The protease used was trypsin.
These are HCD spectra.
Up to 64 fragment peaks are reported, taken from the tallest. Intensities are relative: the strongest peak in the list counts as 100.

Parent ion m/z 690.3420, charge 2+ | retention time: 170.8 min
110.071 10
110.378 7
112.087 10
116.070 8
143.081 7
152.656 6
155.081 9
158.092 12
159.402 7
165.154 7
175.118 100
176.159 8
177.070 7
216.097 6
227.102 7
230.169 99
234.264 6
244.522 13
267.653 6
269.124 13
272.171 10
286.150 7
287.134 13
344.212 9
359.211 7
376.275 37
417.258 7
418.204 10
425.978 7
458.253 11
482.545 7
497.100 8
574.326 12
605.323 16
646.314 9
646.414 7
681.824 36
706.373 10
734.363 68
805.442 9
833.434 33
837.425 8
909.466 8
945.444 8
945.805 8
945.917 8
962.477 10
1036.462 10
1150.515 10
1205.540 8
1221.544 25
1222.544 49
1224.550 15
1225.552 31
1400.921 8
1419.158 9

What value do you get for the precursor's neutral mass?
First m/z − 1.00728, then × 2: 1378.669 Da.

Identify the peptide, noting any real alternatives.
[+229.1629]-NNFEVENER
ID confidence: confident, 99%

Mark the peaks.
| m/z | ion |
|---|---|
| 112.087 | imm(R-17) |
| 158.092 | y1-17 |
| 175.118 | y1 |
| 230.169 | whole tag |
| 286.150 | y2-18 |
| 287.134 | y2-17 |
| 344.212 | b1 |
| 418.204 | y3 |
| 458.253 | b2 |
| 605.323 | b3 |
| 646.314 | y5 |
| 681.824 | p-17^2 |
| 706.373 | a4 |
| 734.363 | b4 |
| 805.442 | a5 |
| 833.434 | b5 |
| 945.444 | b6-17 |
| 962.477 | b6 |
| 1036.462 | y8 |

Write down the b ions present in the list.
b1, b2, b3, b4, b5 and b6.